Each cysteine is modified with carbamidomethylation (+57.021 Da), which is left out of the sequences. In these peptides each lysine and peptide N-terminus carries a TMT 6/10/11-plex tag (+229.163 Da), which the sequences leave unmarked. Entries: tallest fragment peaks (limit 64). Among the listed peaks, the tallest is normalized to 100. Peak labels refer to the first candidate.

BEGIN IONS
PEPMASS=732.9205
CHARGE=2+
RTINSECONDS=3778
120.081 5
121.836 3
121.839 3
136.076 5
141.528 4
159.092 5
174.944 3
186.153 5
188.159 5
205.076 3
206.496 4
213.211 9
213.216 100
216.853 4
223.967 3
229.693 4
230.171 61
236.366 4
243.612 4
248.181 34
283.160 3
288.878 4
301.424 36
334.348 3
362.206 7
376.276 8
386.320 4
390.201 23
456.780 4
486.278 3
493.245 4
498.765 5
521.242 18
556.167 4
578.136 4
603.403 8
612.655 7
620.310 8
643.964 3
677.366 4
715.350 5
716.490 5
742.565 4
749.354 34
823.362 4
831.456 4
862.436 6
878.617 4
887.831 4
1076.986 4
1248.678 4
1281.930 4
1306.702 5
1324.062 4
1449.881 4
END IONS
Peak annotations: 376.276 y1 +K, 603.403 y3 +VQ, 716.490 y4 +I, 390.201 b1 +C, 521.242 b2 +M, 620.310 b3 +V, 749.354 b4 +E, 862.436 b5 +I, 362.206 a1, 493.245 a2, 230.171 tag ion
Rank 1: CMVEIVQK [0.99]
Modifications: only the fixed ones; Measured neutral mass: 1463.826 Da

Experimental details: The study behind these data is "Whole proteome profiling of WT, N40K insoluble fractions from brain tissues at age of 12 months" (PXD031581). Organism: Mus musculus. Experimental condition: run type: fraction series; material: hippocampus; time: 12 months of age; extract: RIPA-insoluble fraction (8 M urea, 2% SDS); tmt mix: wild type and N40K transgenic; fraction: 15. The proteins underwent trypsin digestion. Fragment spectra were generated by HCD and measured on Q Exactive HF.